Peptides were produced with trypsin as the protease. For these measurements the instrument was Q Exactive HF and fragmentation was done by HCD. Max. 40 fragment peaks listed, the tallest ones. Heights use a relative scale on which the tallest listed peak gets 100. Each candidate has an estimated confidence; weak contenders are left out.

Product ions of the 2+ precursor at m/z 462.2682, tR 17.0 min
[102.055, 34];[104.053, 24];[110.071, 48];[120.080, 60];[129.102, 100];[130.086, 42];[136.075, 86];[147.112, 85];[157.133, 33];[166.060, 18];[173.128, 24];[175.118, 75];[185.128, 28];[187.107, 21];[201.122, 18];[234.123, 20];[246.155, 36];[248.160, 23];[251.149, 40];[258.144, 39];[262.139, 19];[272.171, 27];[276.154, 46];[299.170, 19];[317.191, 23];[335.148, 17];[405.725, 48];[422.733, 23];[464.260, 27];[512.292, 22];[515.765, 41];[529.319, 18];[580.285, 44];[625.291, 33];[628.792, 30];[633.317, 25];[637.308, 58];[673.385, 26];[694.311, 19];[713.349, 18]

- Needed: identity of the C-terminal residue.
  Lysine (K)

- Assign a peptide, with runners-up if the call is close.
  1. LHNALLDK: near certain

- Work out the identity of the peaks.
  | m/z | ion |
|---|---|
| 147.112 | y1 +K |
| 262.139 | y2 +D |
| 673.385 | y6 |
| 405.725 | y7++ +H |
| 251.149 | b2 +LH |
| 129.102 | y1-H2O |
| 130.086 | y1-NH3 |
| 299.170 | internal NAL |
| 110.071 | H immonium |